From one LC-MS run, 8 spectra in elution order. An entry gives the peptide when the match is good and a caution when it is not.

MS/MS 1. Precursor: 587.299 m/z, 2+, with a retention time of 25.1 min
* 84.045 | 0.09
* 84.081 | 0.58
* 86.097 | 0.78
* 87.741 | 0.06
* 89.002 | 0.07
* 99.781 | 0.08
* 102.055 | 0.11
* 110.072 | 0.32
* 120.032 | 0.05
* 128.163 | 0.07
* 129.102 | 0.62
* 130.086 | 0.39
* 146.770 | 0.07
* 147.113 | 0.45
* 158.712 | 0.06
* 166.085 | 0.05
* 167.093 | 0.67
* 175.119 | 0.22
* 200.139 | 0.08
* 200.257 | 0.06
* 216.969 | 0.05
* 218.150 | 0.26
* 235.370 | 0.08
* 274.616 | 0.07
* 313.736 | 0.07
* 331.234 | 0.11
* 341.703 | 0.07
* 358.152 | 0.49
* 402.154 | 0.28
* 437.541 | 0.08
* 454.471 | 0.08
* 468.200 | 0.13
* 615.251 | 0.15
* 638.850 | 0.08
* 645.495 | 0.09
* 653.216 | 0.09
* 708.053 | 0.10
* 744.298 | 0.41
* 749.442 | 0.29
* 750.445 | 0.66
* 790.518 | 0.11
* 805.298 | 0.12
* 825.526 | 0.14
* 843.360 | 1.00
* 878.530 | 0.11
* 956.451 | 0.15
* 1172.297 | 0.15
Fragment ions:
  84.045 imm(E-H2O)
  84.081 imm(K-NH3)
  86.097 imm(L/I)
  102.055 imm(E)
  110.072 imm(H)
  129.102 y1-H2O
  130.086 y1-NH3
  147.113 y1
  167.093 a1
  200.139 y2-H2O
  218.150 y2
  331.234 y3
  358.152 b2
  468.200 b3-H2O
  615.251 b4
  744.298 b5
  843.360 b6
  956.451 b7
Match: [Carbamidomethyl]-HYQEEVLAK
P(correct): 45%
Lower-ranked matches: H[Carbamidomethyl]YQEEVLAK (20%)
Localization is not certain.

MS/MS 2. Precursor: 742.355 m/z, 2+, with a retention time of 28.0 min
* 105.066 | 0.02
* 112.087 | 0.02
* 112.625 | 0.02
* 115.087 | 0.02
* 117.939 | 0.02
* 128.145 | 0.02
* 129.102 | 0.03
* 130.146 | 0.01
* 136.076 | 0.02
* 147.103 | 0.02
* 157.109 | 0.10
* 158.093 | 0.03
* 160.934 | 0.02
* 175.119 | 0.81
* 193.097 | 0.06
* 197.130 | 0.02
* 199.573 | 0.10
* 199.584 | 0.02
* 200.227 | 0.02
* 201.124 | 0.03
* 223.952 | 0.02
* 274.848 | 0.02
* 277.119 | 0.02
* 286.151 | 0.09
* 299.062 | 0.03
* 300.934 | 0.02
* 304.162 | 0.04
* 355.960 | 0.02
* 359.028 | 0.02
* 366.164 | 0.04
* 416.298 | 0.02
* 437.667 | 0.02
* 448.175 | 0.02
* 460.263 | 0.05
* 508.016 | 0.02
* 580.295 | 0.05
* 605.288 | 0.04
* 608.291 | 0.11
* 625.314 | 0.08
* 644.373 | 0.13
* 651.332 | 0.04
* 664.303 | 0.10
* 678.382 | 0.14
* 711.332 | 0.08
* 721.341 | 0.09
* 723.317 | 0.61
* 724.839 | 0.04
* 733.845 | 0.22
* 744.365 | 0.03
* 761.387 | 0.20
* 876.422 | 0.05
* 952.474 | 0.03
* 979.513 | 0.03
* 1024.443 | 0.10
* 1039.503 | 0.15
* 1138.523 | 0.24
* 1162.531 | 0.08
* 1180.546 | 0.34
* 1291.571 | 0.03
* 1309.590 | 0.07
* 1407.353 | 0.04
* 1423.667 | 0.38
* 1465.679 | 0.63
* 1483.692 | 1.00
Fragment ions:
  112.087 imm(R-NH3)
  157.109 y1-H2O
  158.093 y1-NH3
  175.119 y1
  197.130 b2-H2O
  286.151 y2-H2O
  304.162 y2
  366.164 b3
  460.263 y3
  580.295 a5
  608.291 b5
  723.317 b6
  733.845 precursor-NH3^2+
  744.365 y6-NH3
  761.387 y6
  876.422 y7
  1024.443 b9
  1162.531 b10-H2O
  1180.546 b10
  1291.571 b11-H2O
  1309.590 b11
  1483.692 precursor
Match: ITELEDTAERER with a sodium ion in place of a proton (+21.982 Da) (unlocalised)
P(correct): 90%

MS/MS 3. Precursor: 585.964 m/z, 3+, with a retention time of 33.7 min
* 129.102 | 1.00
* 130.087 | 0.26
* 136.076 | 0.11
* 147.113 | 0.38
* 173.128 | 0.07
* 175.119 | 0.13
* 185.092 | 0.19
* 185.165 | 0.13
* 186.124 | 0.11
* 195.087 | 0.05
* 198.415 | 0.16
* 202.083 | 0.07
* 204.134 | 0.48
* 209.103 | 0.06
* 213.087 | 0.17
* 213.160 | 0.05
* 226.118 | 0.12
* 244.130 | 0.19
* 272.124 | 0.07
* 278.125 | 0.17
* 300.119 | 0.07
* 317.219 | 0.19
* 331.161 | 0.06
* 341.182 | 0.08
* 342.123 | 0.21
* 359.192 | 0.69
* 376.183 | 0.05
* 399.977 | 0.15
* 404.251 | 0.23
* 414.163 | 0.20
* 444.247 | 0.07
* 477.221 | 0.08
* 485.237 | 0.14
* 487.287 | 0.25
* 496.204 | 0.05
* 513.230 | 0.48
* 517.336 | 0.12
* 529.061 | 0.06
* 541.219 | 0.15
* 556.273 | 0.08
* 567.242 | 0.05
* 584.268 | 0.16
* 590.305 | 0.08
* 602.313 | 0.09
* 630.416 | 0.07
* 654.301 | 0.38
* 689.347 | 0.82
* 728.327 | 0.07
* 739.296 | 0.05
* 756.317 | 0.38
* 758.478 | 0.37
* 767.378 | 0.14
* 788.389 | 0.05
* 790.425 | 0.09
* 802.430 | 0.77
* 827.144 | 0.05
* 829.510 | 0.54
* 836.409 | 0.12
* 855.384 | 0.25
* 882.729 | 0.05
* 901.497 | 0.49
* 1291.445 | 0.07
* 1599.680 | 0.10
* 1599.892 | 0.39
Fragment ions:
  129.102 y1-H2O
  130.087 y1-NH3
  147.113 y1
  185.092 a2
  185.165 internal-VL-CO
  202.083 internal-SN
  213.087 b2
  213.160 internal-VL
  244.130 y2-H2O
  272.124 a3
  300.119 b3
  331.161 internal-SDK
  341.182 y3-H2O
  359.192 y3
  414.163 b4
  444.247 internal-LSDK
  485.237 a5
  487.287 y4
  496.204 b5-NH3
  513.230 b5
  556.273 a6
  567.242 b6-NH3
  584.268 b6
  602.313 y5
  689.347 y6
  739.296 b8-NH3
  756.317 b8
  802.430 y7
  855.384 b9
  901.497 y8
Match: PDSNVAN[Deamidated]GVVLSDKPDK
P(correct): 90%
Modified residues: deamidation on N7; Bonds covered: 13 of 16; Residues whose order the peaks leave open: P1-D2, N7-G8, P15-D16

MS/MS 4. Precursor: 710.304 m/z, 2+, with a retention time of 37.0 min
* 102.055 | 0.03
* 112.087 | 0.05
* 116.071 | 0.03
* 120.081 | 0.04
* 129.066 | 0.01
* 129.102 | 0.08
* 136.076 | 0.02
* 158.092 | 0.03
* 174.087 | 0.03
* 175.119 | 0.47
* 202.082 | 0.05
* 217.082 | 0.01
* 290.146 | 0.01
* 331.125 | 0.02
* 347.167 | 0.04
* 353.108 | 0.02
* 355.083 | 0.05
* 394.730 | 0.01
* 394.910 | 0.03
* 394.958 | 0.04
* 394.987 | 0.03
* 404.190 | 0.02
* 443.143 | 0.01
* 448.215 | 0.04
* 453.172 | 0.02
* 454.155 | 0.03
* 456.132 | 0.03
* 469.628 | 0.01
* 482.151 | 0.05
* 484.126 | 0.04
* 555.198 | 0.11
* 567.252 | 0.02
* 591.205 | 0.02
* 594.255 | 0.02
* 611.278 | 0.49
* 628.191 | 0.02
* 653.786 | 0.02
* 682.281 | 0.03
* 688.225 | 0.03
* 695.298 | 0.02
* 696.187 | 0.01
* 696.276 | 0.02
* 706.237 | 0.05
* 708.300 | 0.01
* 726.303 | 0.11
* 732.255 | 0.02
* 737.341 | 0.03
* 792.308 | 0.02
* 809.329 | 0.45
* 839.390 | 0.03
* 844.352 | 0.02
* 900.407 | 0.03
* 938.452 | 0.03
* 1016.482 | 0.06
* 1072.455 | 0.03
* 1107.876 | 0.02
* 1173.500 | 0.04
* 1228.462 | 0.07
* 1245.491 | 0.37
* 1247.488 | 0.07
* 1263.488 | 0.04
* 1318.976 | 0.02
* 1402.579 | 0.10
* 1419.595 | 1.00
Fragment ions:
  102.055 imm(E)
  112.087 imm(R-NH3)
  136.076 imm(Y)
  158.092 y1-NH3
  174.087 a2
  175.119 y1
  202.082 b2
  217.082 internal-SE
  290.146 y2
  331.125 b3
  347.167 y3
  448.215 y4
  454.155 a4
  482.151 b4
  594.255 y5-NH3
  611.278 y5
  708.300 y6-H2O
  726.303 y6
  792.308 b7-NH3
  809.329 b7
  839.390 y7
  938.452 y8
  1072.455 y9-NH3
  1228.462 b11-NH3
  1245.491 b11
  1419.595 precursor
Match: NSEEVIDYTGDR and a sodium ion in place of a proton (+21.982 Da), position not fixed by the fragments
P(correct): 90%

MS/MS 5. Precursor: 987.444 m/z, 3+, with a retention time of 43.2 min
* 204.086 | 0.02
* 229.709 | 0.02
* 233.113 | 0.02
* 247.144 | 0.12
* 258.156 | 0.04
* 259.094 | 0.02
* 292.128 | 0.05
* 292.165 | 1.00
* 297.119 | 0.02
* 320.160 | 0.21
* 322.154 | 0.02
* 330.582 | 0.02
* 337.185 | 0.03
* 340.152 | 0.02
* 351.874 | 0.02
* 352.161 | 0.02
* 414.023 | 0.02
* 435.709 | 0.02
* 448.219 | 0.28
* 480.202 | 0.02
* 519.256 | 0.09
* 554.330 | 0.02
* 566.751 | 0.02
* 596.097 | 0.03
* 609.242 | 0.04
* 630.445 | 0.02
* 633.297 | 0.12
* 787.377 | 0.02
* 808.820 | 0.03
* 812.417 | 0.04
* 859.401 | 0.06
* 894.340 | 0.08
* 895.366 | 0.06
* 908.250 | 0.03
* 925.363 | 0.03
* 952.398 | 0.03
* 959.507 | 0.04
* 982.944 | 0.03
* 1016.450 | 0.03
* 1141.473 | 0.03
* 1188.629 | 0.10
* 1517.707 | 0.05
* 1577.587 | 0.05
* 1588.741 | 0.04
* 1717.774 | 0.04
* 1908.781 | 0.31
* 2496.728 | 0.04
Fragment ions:
  233.113 y2
  259.094 internal-EE
  292.128 internal-YQ
  292.165 a2
  320.160 b2
  448.219 b3
  480.202 internal-PGGMH
  519.256 b4
  609.242 internal-PGGMHE
  633.297 b6
  859.401 y8
  1517.707 y17
  1588.741 y18
  1717.774 y19
Match: [Carbamidomethyl]-VYQAGGMPGGMHEASGAGGGSGKGPTIEEVD
P(correct): 40%

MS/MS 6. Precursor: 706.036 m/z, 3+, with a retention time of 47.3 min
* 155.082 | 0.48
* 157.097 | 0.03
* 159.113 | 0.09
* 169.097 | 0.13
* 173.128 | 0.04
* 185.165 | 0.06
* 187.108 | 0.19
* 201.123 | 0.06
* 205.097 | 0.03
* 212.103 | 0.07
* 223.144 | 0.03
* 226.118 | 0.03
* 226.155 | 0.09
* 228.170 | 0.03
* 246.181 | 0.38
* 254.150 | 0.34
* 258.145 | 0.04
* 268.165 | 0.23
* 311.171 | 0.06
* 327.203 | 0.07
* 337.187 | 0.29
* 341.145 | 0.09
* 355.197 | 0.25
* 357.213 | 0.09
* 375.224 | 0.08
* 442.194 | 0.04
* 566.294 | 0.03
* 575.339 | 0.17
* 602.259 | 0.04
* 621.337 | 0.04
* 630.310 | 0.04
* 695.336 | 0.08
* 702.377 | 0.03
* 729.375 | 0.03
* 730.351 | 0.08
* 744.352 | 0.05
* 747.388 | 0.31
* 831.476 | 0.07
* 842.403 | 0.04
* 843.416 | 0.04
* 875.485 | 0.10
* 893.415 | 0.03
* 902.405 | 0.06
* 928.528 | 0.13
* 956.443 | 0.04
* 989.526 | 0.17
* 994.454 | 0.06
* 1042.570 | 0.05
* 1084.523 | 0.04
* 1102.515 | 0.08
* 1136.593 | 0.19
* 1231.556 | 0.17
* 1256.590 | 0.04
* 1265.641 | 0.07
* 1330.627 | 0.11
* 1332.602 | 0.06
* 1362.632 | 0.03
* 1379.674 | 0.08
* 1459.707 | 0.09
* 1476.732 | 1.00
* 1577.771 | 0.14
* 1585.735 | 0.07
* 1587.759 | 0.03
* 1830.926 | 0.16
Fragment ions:
  155.082 internal-PG
  157.097 internal-GV
  159.113 a2
  169.097 b2-H2O
  173.128 internal-VT-CO
  187.108 b2
  201.123 internal-VT
  212.103 internal-PN
  228.170 y2-H2O
  246.181 y2
  254.150 internal-VPG
  258.145 internal-GVT
  268.165 b3-H2O
  341.145 internal-PNE
  355.197 internal-PGVT
  357.213 y3-H2O
  375.224 y3
  442.194 internal-TPNE
  566.294 internal-PGVTPN
  575.339 y5
  602.259 internal-PNEFN
  729.375 y7-H2O
  730.351 internal-PNEFNK
  747.388 y7
  875.485 y8
  989.526 y9
  1136.593 y10
  1265.641 y11
  1379.674 y12
  1459.707 y13-NH3
  1476.732 y13
  1577.771 y14
  1830.926 y17
Match: VSVPGVTPNEFNKGDSIEVK
P(correct): 99%
Modified residues: none; Bonds covered: 13 of 19; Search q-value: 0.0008; Peptide ends: one end was not made by the enzyme; Residues whose order the peaks leave open: V1-S2, P4-V6, G14-D15, S16-I17, V19-K20

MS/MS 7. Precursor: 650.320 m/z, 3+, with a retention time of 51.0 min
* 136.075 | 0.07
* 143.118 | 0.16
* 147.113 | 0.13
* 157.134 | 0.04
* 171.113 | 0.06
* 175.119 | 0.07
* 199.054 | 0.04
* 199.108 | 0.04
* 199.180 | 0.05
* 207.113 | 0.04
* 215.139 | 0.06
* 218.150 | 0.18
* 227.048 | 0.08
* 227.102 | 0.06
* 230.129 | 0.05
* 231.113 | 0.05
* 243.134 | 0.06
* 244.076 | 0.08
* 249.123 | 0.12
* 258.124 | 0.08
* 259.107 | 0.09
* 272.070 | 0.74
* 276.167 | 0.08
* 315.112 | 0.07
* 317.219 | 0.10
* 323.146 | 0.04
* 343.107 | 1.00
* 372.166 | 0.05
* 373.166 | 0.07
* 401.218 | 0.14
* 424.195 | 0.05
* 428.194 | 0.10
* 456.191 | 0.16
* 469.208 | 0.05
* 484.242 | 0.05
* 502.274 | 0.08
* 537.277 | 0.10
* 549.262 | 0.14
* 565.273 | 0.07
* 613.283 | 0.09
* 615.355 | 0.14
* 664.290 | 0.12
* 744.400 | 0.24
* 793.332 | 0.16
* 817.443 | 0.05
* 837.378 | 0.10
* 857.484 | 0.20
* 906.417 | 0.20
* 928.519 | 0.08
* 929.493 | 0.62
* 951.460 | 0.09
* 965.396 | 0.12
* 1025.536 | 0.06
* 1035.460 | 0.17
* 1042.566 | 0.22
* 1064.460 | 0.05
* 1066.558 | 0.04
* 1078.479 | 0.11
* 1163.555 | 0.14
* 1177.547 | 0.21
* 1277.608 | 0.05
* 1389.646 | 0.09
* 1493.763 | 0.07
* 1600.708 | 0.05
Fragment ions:
  143.118 internal-AV-CO
  147.113 y1
  171.113 internal-AV
  199.108 internal-PE-CO
  215.139 internal-LE-CO
  218.150 y2
  227.102 internal-PE
  243.134 internal-LE
  244.076 a2
  272.070 b2
  315.112 a3
  317.219 y3
  323.146 internal-ANH
  343.107 b3
  428.194 a4
  456.191 b4
  613.283 internal-PESEAV
  929.493 y9
  1066.558 y10
  1493.763 y14
Match: C[Carbamidomethyl]Q[Ammonia-loss]ALLEANHPESEAVVAK
P(correct): 40%

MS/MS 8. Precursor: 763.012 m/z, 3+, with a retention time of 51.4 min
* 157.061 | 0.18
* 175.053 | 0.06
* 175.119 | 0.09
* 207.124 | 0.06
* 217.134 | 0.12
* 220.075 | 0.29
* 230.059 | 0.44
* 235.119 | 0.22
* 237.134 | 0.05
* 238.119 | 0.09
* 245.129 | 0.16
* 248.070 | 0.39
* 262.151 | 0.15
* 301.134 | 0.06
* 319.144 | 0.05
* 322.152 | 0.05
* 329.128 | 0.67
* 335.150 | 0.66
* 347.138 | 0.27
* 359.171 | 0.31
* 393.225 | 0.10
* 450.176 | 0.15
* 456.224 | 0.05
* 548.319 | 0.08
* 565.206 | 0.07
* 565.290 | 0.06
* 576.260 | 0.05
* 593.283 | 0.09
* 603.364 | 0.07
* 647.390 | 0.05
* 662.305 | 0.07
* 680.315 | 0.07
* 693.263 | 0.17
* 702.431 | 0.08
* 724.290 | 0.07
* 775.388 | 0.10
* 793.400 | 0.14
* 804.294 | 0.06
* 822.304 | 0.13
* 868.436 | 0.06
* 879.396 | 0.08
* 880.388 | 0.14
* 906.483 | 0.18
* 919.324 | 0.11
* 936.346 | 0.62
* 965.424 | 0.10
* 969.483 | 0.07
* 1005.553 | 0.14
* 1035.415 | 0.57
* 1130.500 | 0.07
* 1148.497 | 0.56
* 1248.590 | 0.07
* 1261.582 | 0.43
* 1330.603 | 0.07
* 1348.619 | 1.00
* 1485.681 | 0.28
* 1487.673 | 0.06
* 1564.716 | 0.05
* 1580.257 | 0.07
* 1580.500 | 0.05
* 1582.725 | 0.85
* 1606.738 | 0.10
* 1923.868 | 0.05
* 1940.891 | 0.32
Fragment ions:
  175.119 y1
  207.124 internal-PH-CO
  217.134 internal-PF-CO
  220.075 a2
  230.059 b2-H2O
  235.119 internal-PH
  245.129 internal-PF
  248.070 b2
  319.144 a3
  322.152 internal-PHS
  329.128 b3-H2O
  335.150 y2
  347.138 b3
  359.171 internal-PFN
  450.176 y3
  456.224 internal-PFNP
  548.319 internal-PHSLL
  565.206 y4
  593.283 internal-PFNPH
  647.390 internal-PHSLLV
  680.315 internal-PFNPHS
  693.263 y5
  804.294 y6-H2O
  822.304 y6
  919.324 y7-NH3
  936.346 y7
  1035.415 y8
  1148.497 y9
  1261.582 y10
  1330.603 y11-H2O
  1348.619 y11
  1485.681 y12
  1564.716 y13-H2O
  1582.725 y13
  1923.868 y16-NH3
  1940.891 y16
Match: C[Carbamidomethyl]SVPFNPHSLLVNEQDDC[Carbamidomethyl]R
P(correct): 99%
Modified residues: carbamidomethylation on C1 and carbamidomethylation on C18; Bonds covered: 15 of 18; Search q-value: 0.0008; Peptide ends: one end was not made by the enzyme; Residues whose order the peaks leave open: C1-S2, P4-N6

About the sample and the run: The analysed material came from Schistosoma mansoni. Cleavage enzyme: trypsin.